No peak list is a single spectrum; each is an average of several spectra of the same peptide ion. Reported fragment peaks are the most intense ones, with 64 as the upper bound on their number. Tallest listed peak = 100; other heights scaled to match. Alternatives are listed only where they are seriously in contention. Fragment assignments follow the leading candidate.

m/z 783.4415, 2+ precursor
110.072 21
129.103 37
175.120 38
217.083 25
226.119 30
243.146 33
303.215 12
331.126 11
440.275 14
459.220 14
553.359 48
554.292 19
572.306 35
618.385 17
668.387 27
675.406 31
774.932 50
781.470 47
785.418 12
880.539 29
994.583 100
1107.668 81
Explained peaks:
mz,ion
175.120,y1
303.215,y2
440.275,y3
553.359,y4
668.387,y5
781.470,y6
880.539,y7
994.583,y8
1107.668,y9
618.385,y10++
675.406,y11++
217.083,b2
331.126,b3
459.220,b4
572.306,b5
785.418,b7
554.292,b5-H2O
774.932,p-NH3++
243.146,int. NK
110.072,immonium H
Sequences that fit: {"SENKLNVIDLHKR": 0.99}
Mods: none | Formula: C67H116N22O21 | Monoisotopic mass: 1564.8685 Da | Protein's organism: Escherichia coli | Stretches of unproven order: S1-E2

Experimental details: Organism(s): Escherichia coli. Spectra were acquired by HCD fragmentation.